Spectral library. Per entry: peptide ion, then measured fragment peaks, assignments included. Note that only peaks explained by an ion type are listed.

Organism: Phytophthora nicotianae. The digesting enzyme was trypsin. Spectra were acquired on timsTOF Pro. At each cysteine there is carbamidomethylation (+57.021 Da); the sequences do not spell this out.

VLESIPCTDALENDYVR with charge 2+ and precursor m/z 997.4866
411.23	15	b_4-H2O+
429.23	5	b_4+
514.33	12	a_5+
524.31	33	b_5-H2O+
542.32	47	b_5+
666.32	3	y_5+
795.36	5	y_6+
908.45	4	y_7+
979.50	3	y_8+
1094.52	2	y_9+
1355.59	2	y_11+
1452.65	98	y_12+
1565.74	9	y_13+
1993.97	100	precursor+
Assignment confidence: secure, 99%

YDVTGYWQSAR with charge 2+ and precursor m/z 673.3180
251.10	3	a_2+
279.10	13	b_2+
316.15	2	int DVT
333.19	5	y_3+
378.17	9	b_3+
444.22	2	y_4-NH3+
451.22	2	a_4+
479.22	9	b_4+
508.24	4	a_5+
518.23	2	b_5-H2O+
536.24	4	b_5+
630.30	2	y_5-NH3+
647.33	42	y_5+
664.31	4	precursor-H2O++
671.31	4	a_6+
681.29	3	b_6-H2O+
699.30	6	b_6+
810.39	27	y_6+
850.39	3	y_7-NH3+
867.41	93	y_7+
885.38	3	b_7+
950.45	5	y_8-H2O+
968.46	100	y_8+
1013.44	2	b_8+
1049.53	4	y_9-H2O+
1067.53	36	y_9+
1164.55	3	y_10-H2O+
1182.56	16	y_10+
1345.62	22	precursor+
Assignment confidence: secure, 99%